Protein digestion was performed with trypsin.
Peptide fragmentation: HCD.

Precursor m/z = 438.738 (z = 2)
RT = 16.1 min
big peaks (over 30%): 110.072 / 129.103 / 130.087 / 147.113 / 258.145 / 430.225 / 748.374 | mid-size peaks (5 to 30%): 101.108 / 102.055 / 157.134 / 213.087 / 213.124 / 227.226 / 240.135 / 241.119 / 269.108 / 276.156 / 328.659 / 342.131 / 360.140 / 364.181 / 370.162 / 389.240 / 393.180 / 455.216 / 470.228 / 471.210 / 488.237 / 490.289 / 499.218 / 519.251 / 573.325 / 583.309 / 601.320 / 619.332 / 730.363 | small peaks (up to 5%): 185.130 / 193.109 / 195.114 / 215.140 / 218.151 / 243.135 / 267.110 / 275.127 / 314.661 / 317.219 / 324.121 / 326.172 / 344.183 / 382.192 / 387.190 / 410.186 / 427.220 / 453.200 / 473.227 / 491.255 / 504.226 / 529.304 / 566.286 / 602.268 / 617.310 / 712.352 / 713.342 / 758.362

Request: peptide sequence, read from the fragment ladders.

Converting the precursor at m/z 438.738 (2+) to neutral mass gives 875.461 Da.

y-ion series, C-terminus onward, starting at 19.018 (water plus a proton):
y1 147.113: +128.095 = K
y2 276.156: +129.043 = E
y3 389.240: +113.084 = L/I
y4 490.289: +101.049 = T
y5 619.332: +129.043 = E
y6 748.374: +129.042 = E
Remaining mass between the last y ion and MH+: 128.09 = K

Beginning at a proton (1.007), read the b ions from the N-terminus:
b2 258.145: +257.138 = tentatively E + K, or R + T, order unknown
b3 387.190: +129.045 = E
b4 488.237: +101.047 = T
b5 601.320: +113.083 = L/I
b6 730.363: +129.043 = E
Last b ion to whole peptide (MH+, less water): 128.10 = K

The peptide assignment is KEETIEK, for which the calculated mass is 875.460 Da. The masses do not tell L from I, so that choice is not read from the ladders.

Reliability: very strong
What each peak is:
mz,ion
101.108,a1
102.055,immonium E
129.103,y1-18
130.087,y1-17
147.113,y1
215.140,int(TI)
240.135,b2-18
241.119,b2-17
243.135,int(IE)
258.145,b2
276.156,y2
326.172,int(ETI-18)
342.131,int(EET-18)
344.183,int(ETI)
360.140,int(EET)
370.162,b3-17
387.190,b3
389.240,y3
430.225,p-17^2+
470.228,b4-18
471.210,b4-17
473.227,int(EETI)
488.237,b4
490.289,y4
573.325,a5
583.309,b5-18
601.320,b5
619.332,y5
712.352,b6-18
713.342,b6-17
730.363,b6
748.374,y6